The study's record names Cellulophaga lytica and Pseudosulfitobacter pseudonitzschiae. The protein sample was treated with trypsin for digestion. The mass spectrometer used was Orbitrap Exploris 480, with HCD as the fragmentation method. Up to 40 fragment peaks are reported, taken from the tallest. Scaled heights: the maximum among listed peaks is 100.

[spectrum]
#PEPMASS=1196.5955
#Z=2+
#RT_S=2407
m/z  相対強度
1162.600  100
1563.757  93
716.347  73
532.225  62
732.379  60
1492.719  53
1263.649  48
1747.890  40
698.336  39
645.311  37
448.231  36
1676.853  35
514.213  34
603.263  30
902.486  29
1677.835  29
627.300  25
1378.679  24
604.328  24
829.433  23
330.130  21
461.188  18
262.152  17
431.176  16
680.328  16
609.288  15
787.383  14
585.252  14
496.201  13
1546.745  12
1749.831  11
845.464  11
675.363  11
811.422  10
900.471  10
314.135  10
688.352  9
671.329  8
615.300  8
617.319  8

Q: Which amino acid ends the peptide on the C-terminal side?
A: R, that is, arginine.

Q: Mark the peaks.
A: 262.152 y2, 448.231 y3, 675.363 y6, 732.379 y7, 845.464 y8, 902.486 y9, 1162.600 y11, 1263.649 y12, 1378.679 y13, 1492.719 y14, 1563.757 y15, 1676.853 y16, 1747.890 y17, 461.188 b4, 532.225 b5, 645.311 b6, 716.347 b7, 829.433 b8, 900.471 b9, 1546.745 y15-NH3, 314.135 b3-H2O, 514.213 b5-H2O, 627.300 b6-H2O, 698.336 b7-H2O, 811.422 b8-H2O, 617.319 a6, 688.352 a7, 330.130 internal-EEA, 431.176 internal-TEEA

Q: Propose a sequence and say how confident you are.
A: TTEEAIAIANDTPYGLGAGVWSR (99%)

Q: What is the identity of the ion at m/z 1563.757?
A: That peak, m/z 1563.757, is y15: the last 15 residues (ANDTPYGLGAGVWSR), charge 1+.